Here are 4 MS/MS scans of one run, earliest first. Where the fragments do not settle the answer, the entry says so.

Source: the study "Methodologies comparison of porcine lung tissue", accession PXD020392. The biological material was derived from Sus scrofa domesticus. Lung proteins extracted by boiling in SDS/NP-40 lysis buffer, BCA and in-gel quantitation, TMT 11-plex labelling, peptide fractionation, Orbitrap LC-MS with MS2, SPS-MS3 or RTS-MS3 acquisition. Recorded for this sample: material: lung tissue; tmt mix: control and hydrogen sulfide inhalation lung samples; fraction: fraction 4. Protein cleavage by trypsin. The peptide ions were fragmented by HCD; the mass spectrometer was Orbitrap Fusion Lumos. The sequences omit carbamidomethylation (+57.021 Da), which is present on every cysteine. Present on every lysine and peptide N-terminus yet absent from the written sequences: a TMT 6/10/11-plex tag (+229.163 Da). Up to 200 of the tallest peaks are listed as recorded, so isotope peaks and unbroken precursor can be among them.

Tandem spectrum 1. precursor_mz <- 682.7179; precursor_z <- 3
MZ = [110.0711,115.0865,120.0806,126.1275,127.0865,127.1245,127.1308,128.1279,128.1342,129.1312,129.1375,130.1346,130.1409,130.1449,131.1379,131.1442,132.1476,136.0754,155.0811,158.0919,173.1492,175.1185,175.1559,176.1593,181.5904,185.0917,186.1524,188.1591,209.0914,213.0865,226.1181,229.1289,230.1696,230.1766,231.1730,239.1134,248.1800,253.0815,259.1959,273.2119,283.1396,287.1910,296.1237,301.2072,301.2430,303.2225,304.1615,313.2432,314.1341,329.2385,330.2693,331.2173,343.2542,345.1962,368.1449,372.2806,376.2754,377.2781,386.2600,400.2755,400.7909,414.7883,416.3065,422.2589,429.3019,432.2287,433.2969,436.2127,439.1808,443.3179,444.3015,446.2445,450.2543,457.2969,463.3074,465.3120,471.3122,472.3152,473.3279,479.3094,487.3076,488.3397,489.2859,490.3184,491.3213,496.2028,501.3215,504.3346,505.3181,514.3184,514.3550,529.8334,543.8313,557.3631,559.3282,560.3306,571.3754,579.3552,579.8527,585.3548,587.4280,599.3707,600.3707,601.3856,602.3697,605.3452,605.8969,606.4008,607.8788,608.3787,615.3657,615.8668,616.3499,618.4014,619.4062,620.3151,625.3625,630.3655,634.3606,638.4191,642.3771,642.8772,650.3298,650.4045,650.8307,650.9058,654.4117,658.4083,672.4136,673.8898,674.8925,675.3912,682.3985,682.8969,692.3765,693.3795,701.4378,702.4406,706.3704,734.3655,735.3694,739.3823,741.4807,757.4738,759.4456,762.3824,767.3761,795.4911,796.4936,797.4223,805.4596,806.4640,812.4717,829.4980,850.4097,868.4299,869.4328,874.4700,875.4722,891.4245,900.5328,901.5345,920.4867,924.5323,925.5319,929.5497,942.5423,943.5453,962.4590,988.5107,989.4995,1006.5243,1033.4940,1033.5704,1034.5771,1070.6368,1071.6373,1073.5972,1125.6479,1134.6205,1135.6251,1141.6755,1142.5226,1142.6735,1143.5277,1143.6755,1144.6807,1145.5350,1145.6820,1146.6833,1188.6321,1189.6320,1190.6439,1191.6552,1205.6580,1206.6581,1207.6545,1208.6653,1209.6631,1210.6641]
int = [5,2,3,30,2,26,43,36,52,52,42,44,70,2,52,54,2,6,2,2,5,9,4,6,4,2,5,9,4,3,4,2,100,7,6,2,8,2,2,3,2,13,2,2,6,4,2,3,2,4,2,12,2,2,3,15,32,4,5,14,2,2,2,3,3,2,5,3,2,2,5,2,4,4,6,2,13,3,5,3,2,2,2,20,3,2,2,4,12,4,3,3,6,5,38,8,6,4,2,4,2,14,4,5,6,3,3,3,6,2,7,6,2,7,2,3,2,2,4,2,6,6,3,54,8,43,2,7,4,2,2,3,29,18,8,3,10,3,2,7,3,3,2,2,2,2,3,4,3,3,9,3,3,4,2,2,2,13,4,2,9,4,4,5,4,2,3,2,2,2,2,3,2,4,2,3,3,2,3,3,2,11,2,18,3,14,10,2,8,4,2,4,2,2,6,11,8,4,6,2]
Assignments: y1+ 376.2754, y2+ 505.3181, y3+ 634.3606, y4+ 797.4223, b1+ 587.4280, b3++ 414.7883, b4++ 479.3094, b5++ 543.8313, b6++ 625.3625, y2-H2O+ 487.3076, y3-H2O+ 616.3499, Imm-Y 136.0754, cleaved tag 230.1696, tag reporter 126.1275, tag reporter 127.1245, tag reporter 127.1308, tag reporter 128.1279, tag reporter 128.1342, tag reporter 129.1312, tag reporter 129.1375, tag reporter 130.1346, tag reporter 130.1409, tag reporter 130.1449, tag reporter 131.1379, tag reporter 131.1442, tag reporter 13C 132.1476, cleaved tag 13C 231.1730, y1+ 13C 377.2781
Proposed peptide: KLQEEYYEEK, 0.75
Likely interfering peptide: TLDISDNK [z=2] - b2+ 444.3015, y2+ 490.3184, b3+ 559.3282, y3+ 605.3452, b4+ 672.4136, y4+ 692.3765, b5+ 759.4456, y5+ 805.4596, b6+ 874.4700, y6+ 920.4867, b7+ 988.5107, y7+ 1033.5704

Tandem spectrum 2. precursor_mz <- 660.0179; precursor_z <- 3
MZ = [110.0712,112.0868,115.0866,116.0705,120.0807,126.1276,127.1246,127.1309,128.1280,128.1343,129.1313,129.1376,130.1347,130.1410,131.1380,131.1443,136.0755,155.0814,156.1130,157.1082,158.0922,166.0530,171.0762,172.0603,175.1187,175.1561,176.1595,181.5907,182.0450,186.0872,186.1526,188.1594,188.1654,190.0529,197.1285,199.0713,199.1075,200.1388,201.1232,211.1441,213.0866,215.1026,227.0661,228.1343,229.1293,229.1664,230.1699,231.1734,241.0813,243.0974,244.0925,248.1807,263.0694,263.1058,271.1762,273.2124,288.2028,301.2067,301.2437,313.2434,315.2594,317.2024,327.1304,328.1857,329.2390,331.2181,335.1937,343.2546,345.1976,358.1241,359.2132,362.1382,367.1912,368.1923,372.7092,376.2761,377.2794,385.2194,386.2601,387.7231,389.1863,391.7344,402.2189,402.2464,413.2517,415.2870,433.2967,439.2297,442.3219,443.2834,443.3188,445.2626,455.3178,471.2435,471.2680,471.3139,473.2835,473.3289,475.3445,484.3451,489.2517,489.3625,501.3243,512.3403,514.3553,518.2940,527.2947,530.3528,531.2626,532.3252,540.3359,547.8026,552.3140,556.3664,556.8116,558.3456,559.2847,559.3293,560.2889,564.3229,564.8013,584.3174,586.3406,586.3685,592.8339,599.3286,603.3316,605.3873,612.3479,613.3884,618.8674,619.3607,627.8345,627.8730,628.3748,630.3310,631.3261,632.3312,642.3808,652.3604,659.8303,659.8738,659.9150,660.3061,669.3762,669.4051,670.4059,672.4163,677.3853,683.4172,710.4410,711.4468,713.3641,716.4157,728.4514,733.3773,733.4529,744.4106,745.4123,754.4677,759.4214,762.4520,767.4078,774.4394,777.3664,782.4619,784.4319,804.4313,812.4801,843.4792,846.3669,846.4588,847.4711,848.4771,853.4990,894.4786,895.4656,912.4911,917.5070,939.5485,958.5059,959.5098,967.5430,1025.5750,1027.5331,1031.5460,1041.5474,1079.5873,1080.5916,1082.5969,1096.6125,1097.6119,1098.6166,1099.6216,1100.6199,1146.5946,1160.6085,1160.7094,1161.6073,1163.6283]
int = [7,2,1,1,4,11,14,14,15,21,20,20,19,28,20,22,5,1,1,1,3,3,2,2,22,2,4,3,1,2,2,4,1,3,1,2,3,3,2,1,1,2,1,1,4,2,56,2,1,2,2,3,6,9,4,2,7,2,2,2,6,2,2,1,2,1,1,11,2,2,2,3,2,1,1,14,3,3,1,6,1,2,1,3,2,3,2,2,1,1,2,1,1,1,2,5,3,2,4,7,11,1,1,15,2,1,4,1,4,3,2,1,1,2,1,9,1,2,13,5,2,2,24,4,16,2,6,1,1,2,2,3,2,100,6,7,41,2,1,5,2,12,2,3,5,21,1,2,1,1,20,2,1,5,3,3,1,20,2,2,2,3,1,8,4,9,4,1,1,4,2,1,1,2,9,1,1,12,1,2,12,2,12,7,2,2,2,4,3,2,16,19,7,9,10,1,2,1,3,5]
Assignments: none
Proposed peptide: no confident match

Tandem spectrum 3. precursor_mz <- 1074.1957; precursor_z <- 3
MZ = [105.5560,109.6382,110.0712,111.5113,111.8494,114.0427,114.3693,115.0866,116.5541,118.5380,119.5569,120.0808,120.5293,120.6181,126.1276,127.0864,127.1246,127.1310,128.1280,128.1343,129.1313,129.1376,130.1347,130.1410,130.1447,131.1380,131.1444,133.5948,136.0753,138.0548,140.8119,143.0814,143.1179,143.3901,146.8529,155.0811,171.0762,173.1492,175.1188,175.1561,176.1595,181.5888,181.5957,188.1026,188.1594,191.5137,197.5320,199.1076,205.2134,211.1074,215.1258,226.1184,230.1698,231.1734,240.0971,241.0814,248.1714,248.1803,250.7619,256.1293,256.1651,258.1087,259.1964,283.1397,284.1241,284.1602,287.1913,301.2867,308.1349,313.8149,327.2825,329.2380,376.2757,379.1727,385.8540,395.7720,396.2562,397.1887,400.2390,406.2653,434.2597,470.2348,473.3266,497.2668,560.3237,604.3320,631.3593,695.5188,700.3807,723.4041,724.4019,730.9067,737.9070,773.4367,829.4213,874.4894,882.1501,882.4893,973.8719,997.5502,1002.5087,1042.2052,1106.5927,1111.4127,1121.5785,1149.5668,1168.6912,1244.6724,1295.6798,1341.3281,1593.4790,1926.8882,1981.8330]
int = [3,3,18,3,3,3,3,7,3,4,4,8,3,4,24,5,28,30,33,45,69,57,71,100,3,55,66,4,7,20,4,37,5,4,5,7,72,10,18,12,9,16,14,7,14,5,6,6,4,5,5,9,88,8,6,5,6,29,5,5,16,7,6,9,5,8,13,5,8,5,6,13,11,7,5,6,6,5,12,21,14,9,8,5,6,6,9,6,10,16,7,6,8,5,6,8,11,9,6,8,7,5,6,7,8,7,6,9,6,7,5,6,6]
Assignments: none
Proposed peptide: no peptide assigned

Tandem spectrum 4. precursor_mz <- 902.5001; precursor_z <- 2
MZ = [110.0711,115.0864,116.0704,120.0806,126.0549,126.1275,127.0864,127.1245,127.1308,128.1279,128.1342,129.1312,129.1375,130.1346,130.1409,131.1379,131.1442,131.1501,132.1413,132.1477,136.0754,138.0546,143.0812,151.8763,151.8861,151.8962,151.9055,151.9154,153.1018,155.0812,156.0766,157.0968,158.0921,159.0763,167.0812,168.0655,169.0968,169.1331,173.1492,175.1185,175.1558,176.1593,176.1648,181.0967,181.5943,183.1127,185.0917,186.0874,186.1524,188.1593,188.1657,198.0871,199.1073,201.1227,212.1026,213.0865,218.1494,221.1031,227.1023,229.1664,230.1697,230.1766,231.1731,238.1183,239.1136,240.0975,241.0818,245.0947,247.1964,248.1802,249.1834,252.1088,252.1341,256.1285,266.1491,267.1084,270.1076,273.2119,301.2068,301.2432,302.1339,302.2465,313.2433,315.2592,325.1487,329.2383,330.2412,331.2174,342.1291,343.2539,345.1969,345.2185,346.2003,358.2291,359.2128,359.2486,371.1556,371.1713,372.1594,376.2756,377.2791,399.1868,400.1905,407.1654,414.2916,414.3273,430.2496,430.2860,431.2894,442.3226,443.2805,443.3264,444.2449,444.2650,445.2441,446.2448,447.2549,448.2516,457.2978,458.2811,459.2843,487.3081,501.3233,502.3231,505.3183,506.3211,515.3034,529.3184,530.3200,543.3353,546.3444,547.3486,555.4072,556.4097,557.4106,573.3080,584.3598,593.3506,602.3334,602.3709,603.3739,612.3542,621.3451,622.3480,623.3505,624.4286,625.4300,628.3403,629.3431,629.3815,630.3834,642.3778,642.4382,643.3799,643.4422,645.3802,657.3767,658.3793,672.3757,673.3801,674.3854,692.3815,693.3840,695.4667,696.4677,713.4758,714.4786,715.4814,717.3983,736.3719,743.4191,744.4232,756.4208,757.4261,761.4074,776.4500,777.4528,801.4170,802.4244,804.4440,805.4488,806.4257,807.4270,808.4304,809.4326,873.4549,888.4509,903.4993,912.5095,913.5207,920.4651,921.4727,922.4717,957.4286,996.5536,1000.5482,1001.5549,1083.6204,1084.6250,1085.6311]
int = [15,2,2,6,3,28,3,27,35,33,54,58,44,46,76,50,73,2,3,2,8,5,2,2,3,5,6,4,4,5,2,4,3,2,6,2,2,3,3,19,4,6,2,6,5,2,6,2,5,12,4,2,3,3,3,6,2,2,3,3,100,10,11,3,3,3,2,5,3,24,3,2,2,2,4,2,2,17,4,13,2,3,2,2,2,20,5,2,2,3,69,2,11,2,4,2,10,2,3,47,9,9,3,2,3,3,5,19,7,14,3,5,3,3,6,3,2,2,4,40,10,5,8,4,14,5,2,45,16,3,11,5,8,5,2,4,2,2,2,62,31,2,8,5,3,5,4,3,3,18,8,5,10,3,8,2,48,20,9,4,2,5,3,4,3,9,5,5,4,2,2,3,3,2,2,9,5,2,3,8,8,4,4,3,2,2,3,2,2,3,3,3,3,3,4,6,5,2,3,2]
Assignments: y1+ 376.2756, y2+ 505.3183, y3+ 602.3709, y4+ 717.3983, y7+ 1000.5482, b1+ 345.1969, b2+ 458.2811, b3+ 529.3184, b4+ 657.3767, b5+ 804.4440, y1-NH3+ 359.2486, y2-H2O+ 487.3081, y3-H2O+ 584.3598, a2+ 430.2860, a3+ 501.3233, a4+ 629.3815, a5+ 776.4500, int(SVD) 302.1339, int(DPE) 342.1291, int(PSVD) 399.1868, Imm-F 120.0806, cleaved tag 230.1697, tag reporter 126.1275, tag reporter 127.1245, tag reporter 127.1308, tag reporter 128.1279, tag reporter 128.1342, tag reporter 129.1312, tag reporter 129.1375, tag reporter 130.1346, tag reporter 130.1409, tag reporter 131.1379, tag reporter 131.1442, tag reporter 131.1501, tag reporter 13C 132.1413, tag reporter 13C 132.1477, cleaved tag 13C 231.1731, b1+ 13C 346.2003, y1+ 13C 377.2791, int(PSVD) 13C 400.1905, a2+ 13C 431.2894, b2+ 13C 459.2843, a3+ 13C 502.3231, y2+ 13C 506.3211, b3+ 13C 530.3200, y3+ 13C 603.3739, a4+ 13C 630.3834, b4+ 13C 658.3793, a5+ 13C 777.4528, b5+ 13C 805.4488, y7+ 13C 1001.5549
Proposed peptide: DLAQFPSVDPEK, 0.95